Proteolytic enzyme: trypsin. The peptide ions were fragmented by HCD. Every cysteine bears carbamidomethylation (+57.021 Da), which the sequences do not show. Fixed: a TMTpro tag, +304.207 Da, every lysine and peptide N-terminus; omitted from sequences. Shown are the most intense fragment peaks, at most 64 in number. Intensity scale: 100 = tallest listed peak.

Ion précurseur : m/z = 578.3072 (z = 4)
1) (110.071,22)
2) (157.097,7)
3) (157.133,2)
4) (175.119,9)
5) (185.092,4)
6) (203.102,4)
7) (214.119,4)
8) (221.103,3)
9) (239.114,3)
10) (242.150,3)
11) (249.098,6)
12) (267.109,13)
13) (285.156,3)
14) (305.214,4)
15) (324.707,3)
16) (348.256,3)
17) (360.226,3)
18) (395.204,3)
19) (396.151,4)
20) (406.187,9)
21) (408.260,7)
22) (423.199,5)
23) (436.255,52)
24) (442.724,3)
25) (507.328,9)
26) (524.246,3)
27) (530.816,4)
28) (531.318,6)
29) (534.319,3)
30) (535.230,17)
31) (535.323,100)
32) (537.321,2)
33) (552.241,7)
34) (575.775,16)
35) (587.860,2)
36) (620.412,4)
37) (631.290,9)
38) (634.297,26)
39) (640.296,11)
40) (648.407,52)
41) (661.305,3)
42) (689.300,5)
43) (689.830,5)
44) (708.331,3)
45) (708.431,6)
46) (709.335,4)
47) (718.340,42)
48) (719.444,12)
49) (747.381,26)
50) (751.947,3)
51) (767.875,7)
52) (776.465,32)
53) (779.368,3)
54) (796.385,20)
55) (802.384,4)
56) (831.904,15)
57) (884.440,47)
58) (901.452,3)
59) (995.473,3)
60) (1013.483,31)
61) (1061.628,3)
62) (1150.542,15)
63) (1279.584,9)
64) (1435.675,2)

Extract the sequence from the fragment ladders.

Precursor at m/z 578.3072 and 4+, hence neutral mass 2309.200 Da.

y series, read from the C-terminus, starting from water plus a proton (19.018):
y1 175.119: +156.101 = R
y3 406.187: +231.068 = possibly A + C(+57.02)
y4 535.230: +129.043 = E
y5 634.297: +99.067 = V
y6 747.381: +113.084 = L/I
y7 884.440: +137.059 = H
y8 1013.483: +129.043 = E
y9 1150.542: +137.059 = H
y10 1279.584: +129.042 = E
y ion 1435.675: +156.091 = possibly R, or G + V
What is left from the last y ion to MH+: 874.53 = an unread stretch

The b series is read from the N-terminus and starts from a proton (1.007):
b1 436.255: +435.248 = M with the terminal +304.21
b2 535.323: +99.068 = V
b3 648.407: +113.084 = L/I
b4 719.444: +71.037 = A
b5 776.465: +57.021 = G

Joining the ladders at b 776.465 and y 1435.675: 99.07 = V

Together the steps give MVLAGV(156.091 Da)EHEHLVE(231.068 Da)R, with each open stretch written as its mass. I and L are not distinguished.

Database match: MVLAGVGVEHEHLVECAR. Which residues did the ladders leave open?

GV weighs 156.090, for the gap of 156.091.
C[+57.0215]A weighs 231.068, for the gap of 231.068.
Calculated mass 2309.194 Da; observed 2309.200 Da.

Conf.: confident
Fragment annotation: b2 at 535.323; b3 at 648.407; b1 at 436.255; y7 at 884.440; y12++ at 718.340; b5 at 776.465; y8 at 1013.483; y6 at 747.381; y5 at 634.297; Imm-H at 110.071; y14++ at 796.385; y4 at 535.230; y9++ at 575.775; y15++ at 831.904; y9 at 1150.542; int(EH) at 267.109; b4 at 719.444; y10++ at 640.296; a2 at 507.328; y10 at 1279.584; y1 at 175.119; y3 at 406.187; y10-H2O++ at 631.290; a1 at 408.260; y13++ at 767.875; int(GV) at 157.097; int(EH-H2O) at 249.098; int(GVEH) at 423.199; y11++ at 689.830; y12-H2O++ at 709.335; intact tag at 305.214; int(GVG) at 214.119; a3 at 620.412; int(EHE) at 396.151; int(EH-CO) at 239.114; y8-H2O at 995.473; y7++ at 442.724; int(AGVG) at 285.156; int(LAG) at 242.150; y12 at 1435.675